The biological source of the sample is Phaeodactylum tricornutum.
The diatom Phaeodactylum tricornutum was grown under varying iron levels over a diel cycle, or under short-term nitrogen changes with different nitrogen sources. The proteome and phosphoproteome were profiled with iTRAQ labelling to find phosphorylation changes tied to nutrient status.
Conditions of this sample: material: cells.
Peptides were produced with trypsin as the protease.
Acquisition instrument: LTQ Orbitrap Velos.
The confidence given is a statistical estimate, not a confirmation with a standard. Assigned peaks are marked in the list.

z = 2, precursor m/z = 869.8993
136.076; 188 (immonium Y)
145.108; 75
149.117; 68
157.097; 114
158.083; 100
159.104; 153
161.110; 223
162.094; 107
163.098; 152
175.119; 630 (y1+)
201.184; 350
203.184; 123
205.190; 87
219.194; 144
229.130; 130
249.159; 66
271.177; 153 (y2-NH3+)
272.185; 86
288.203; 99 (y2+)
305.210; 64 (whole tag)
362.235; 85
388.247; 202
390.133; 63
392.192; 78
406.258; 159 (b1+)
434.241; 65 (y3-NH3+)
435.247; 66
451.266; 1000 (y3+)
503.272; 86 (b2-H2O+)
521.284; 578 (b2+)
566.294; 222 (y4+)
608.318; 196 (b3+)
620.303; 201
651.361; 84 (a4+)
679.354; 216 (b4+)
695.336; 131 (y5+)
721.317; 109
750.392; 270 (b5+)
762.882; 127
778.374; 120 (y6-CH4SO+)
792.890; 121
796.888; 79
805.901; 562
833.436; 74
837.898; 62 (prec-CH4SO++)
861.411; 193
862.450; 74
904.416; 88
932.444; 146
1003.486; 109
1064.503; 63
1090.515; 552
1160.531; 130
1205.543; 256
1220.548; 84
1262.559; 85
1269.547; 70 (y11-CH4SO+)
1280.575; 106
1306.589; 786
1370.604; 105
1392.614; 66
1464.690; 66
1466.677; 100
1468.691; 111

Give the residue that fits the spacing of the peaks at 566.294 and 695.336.
The gap amounts to 129.042; the matching residue is glutamate (E) at residue mass 129.043.

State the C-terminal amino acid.
R, arginine.

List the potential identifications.
  [iTRAQ8plex]-TDSAAM[Oxidation]M[Oxidation]EDYLR (confident)